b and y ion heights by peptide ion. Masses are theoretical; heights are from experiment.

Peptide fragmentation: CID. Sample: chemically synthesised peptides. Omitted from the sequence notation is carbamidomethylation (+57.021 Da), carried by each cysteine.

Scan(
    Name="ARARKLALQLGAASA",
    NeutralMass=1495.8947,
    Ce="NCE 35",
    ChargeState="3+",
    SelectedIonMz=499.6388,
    mz=np.array([1008.643, 914.531, 880.584, 801.446, 767.500, 730.409, 713.436, 704.431, 696.463, 660.915, 635.385, 625.396, 617.325, 599.867, 589.878, 561.367, 521.816, 504.825, 489.267, 455.284, 440.796, 384.254, 376.183, 348.735, 319.161, 299.183, 292.193, 248.124, 228.146, 177.087, 150.095]),
    intensity=np.array([0.01, 0.01, 0.01, 0.01, 0.01, 0.01, 0.04, 0.15, 0.17, 1.00, 0.01, 0.40, 0.02, 0.01, 0.08, 0.07, 0.01, 0.03, 0.01, 0.16, 0.30, 0.01, 0.01, 0.01, 0.01, 0.01, 0.01, 0.02, 0.01, 0.10, 0.01]),
    ion=["b9", "y10", "b8", "y9", "b7", "y8", "y14^2+", "b14^2+", "b6", "b13^2+", "y13^2+", "b12^2+", "y7", "y12^2+", "b11^2+", "b10^2+", "y11^2+", "b9^2+", "y6", "b4", "b8^2+", "b7^2+", "y5", "b6^2+", "y4", "b3", "b5^2+", "y3", "b2", "y2", "b3^2+"]
)

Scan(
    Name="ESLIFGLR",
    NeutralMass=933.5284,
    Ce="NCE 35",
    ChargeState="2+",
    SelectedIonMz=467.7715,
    mz=np.array([805.493, 760.424, 718.461, 647.340, 605.377, 590.318, 492.293, 443.250, 403.250, 359.734, 345.224, 330.166, 303.192, 288.203, 246.650, 217.082, 175.119]),
    intensity=np.array([0.03, 0.04, 0.04, 0.03, 0.11, 0.03, 1.00, 0.16, 0.07, 0.03, 0.30, 0.06, 0.02, 0.05, 0.01, 0.02, 0.09]),
    ion=["y7", "b7", "y6", "b6", "y5", "b5", "y4", "b4", "y7^2+", "y6^2+", "y3", "b3", "y5^2+", "y2", "y4^2+", "b2", "y1"]
)

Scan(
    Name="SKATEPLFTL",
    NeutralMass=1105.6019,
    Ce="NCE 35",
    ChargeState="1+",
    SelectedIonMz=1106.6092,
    mz=np.array([1019.577, 975.515, 891.482, 874.467, 820.445, 727.398, 719.397, 614.314, 590.355, 517.262, 493.302, 388.219, 380.218]),
    intensity=np.array([0.02, 0.65, 0.04, 0.87, 0.05, 0.28, 0.05, 0.03, 1.00, 0.23, 0.01, 0.01, 0.04]),
    ion=["y9", "b9", "y8", "b8", "y7", "b7", "y6", "b6", "y5", "b5", "y4", "b4", "y3"]
)